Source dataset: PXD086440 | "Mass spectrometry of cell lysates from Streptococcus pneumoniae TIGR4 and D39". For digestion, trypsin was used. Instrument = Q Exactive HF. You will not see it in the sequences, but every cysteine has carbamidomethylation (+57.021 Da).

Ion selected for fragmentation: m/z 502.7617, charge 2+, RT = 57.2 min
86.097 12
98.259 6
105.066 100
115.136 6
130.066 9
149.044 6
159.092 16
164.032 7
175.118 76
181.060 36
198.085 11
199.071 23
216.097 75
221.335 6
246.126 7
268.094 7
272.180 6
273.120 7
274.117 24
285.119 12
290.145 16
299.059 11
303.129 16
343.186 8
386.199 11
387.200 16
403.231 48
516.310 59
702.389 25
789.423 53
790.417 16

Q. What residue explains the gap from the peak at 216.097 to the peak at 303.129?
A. Peak-to-peak difference 87.032; matches serine (S), residue mass 87.032.

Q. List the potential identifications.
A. SQSWIIDR
Conf.: firm

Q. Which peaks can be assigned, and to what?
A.
m/z 86.097: immonium L/I
m/z 159.092: immonium W
m/z 175.118: y1
m/z 198.085: b2-H2O
m/z 199.071: b2-NH3
m/z 216.097: b2
m/z 273.120: y2-NH3
m/z 274.117: internal-SW
m/z 285.119: b3-H2O
m/z 290.145: y2
m/z 303.129: b3
m/z 343.186: y5-NH3^2+
m/z 386.199: y3-NH3
m/z 387.200: internal-SWI
m/z 403.231: y3
m/z 516.310: y4
m/z 702.389: y5
m/z 789.423: y6

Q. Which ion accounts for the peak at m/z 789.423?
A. The identity of the m/z 789.423 peak is y6: the last 6 residues (SWIIDR), charge 1+.